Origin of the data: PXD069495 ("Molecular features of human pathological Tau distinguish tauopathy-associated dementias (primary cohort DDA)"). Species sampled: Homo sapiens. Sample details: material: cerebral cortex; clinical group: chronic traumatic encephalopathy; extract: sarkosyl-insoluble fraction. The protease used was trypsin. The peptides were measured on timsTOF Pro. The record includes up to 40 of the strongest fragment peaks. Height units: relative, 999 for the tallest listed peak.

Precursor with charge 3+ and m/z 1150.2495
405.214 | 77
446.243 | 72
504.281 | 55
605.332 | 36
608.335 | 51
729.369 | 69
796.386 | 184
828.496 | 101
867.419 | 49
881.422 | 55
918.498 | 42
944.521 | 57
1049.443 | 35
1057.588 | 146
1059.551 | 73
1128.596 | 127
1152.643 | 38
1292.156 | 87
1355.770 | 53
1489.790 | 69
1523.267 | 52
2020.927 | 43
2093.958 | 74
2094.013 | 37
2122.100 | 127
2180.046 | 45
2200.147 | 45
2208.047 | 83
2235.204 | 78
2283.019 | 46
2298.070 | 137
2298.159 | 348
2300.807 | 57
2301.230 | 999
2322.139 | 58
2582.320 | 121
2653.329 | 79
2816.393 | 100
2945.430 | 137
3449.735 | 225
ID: LYQVEYAM[Oxidation]EAIGHAGTC[Propionamide]LGILANDGVLLAAER [highly likely]
Molecular formula: C151H242N40O48S2; Bond coverage: 11 of 31; Source protein: Proteasome subunit alpha type-4 (PSMA4, P25789); Position in protein: 18-49; Protein's organism: Homo sapiens; Observed mass: 3447.727 Da; Residues the ladder does not order: L1-Q3, M8-A10, G12-I20, A22-D24, G25-L28, A29-R32
Assignments:
405.214,b3
446.243,y4
504.281,b4
796.386,b6
828.496,y8
867.419,b7
1128.596,y11
2020.927,b18-NH3
2122.100,y21
2180.046,a20
2208.047,b20
2235.204,y22
2582.320,y25
2653.329,y26
2816.393,y27
2945.430,y28